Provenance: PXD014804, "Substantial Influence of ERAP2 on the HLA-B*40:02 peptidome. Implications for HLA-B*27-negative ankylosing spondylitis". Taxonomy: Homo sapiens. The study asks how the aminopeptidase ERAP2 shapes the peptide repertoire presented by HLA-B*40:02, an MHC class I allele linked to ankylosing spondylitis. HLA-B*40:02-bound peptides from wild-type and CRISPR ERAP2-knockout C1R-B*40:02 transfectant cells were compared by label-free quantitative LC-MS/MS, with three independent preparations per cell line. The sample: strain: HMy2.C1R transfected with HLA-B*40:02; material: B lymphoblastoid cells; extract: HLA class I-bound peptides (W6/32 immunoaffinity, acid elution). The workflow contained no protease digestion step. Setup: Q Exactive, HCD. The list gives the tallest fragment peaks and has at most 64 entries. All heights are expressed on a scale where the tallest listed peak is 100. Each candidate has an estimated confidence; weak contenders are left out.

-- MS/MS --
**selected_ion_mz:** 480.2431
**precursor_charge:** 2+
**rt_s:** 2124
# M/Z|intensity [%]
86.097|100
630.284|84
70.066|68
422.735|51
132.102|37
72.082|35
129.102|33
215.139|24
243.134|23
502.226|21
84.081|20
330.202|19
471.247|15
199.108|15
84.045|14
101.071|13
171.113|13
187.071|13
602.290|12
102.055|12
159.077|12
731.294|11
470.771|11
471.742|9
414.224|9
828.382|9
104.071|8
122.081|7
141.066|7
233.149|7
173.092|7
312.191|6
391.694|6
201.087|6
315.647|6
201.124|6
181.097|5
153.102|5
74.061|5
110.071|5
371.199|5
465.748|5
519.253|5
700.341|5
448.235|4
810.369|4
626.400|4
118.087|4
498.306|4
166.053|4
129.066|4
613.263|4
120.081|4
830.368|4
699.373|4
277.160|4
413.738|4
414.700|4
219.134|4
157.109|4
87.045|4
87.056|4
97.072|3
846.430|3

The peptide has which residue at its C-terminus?
That is leucine or isoleucine (L/I).

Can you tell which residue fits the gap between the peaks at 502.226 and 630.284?
The residue matching the gap of 128.058 is glutamine (Q), residue mass 128.059.

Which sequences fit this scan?
* RDTEQPTL (90%)

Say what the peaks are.
immonium P (70.066), immonium T (74.061), immonium E-H2O (84.045), immonium L/I (86.097), immonium Q (101.071), immonium E (102.055), y1 (132.102), internal-PT-CO (171.113), internal-PT-H2O (181.097), internal-PT (199.108), y2-H2O (215.139), y2 (233.149), y3-H2O (312.191), b5(2+) (315.647), y3 (330.202), b7(2+) (414.700), b4 (502.226), a5 (602.290), b5-NH3 (613.263), b5 (630.284), b7-H2O (810.369), b7 (828.382)

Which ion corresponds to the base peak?
At m/z 86.097 the ion is immonium L/I, which denotes the immonium ion of leucine or isoleucine.

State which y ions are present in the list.
y1, y2 and y3.

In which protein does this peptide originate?
Serine/threonine-protein kinase MARK2 (MARK2, Q7KZI7), residues 14 to 21.

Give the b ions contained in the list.
b4, b5 and b7.